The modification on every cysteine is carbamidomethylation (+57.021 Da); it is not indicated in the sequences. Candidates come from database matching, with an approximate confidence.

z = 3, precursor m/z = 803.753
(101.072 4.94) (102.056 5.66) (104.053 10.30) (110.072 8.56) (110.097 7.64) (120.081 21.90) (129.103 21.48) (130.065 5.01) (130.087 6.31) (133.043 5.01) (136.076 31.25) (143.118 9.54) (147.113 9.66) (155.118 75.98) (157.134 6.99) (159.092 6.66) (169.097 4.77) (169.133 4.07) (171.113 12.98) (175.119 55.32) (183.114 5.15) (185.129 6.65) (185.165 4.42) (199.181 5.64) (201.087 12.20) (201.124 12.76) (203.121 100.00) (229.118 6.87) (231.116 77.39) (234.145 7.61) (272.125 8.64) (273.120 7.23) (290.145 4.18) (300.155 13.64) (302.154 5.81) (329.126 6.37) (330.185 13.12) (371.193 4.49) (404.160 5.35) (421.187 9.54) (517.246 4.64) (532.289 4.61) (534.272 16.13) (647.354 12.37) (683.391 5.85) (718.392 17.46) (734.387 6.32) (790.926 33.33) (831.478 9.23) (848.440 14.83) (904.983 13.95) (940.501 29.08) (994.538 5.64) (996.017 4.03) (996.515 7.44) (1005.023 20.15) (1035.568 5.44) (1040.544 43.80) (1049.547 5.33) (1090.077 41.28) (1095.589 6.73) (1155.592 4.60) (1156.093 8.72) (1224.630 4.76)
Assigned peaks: y1 at 175.119 | y2 at 290.145 | y3 at 421.187 | y4 at 534.272 | y5 at 647.354 | y6 at 718.392 | y7 at 831.478 | y8 at 994.538 | y9 at 1095.589 | y10 at 1224.630 | y12 2+ at 734.387 | y13 2+ at 790.926 | y14 2+ at 848.440 | y15 2+ at 904.983 | y16 2+ at 940.501 | y17 2+ at 1005.023 | y18 2+ at 1040.544 | y19 2+ at 1090.077 | y20 2+ at 1155.592 | b2 at 231.116 | b3 at 330.185 | y2-NH3 at 273.120 | y3-NH3 at 404.160 | y4-NH3 at 517.246 | y17-H2O 2+ at 996.017 | y17-NH3 2+ at 996.515 | a2 at 203.121 | VA-CO internal at 143.118 | AL-CO internal at 157.134 | VA internal at 171.113 | IS-H2O internal at 183.114 | AL internal at 185.129 | AE internal at 201.087 | IS internal at 201.124 | LD internal at 229.118 | AEA internal at 272.125 | VAE internal at 300.155 | MVA internal at 302.154 | VAEA internal at 371.193 | Imm-E at 102.056 | Imm-M at 104.053 | Imm-Y at 136.076 | y20 2+ 13C at 1156.093
Proposed peptides:
  VMVAEALDISRETYLAILMDR [confident, 99%]
PTMs: none; Monoisotopic mass: 2408.2444 Da; Matched intensity: 76%; Source protein: Succinate--CoA ligase [GDP-forming] subunit beta, mitochondrial (SUCLG2, Q96I99); Residues: 140-160; Neutral mass: 2408.237 Da; Stretches of unproven order: S10-R11

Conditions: Origin (species): Homo sapiens. Experimental condition: material: peripheral blood mononuclear cells; treatment: untreated control; extract: cytoplasmic proteins; method: LC-MS/MS, Q Exactive. Proteolytic enzyme: trypsin. These are HCD spectra.